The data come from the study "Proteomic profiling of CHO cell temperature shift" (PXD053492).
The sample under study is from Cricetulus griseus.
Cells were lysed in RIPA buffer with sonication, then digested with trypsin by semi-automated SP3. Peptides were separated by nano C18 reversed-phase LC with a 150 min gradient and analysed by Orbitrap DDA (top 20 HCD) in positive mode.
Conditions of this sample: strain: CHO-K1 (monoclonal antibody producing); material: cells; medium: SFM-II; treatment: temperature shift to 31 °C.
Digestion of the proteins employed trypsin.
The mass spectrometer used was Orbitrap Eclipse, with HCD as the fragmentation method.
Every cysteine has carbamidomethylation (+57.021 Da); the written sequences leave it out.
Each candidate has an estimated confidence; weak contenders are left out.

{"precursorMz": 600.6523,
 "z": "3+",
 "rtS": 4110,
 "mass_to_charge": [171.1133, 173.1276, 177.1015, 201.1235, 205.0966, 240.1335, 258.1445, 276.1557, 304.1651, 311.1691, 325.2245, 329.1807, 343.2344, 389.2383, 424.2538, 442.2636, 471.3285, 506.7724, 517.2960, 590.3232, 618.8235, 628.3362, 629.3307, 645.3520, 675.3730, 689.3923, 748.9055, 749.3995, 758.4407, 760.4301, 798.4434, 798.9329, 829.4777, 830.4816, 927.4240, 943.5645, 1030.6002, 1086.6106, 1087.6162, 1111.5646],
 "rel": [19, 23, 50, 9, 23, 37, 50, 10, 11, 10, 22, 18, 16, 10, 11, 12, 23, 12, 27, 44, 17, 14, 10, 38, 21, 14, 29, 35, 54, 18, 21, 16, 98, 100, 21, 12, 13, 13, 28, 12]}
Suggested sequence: GFVFITYKEEDPVKK 90%
Modified residues: none | Cleavages seen: 5 of 14 | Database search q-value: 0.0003 | Residues the ladder does not order: G1-F2, T6-D11, P12-K15
Fragment ions:
a2: 177.1015
y12^2: 748.9055
y4: 471.3285
b2: 205.0966
y11^2: 675.3730
y13^2: 798.4434
y10^2: 618.8235
b3: 304.1651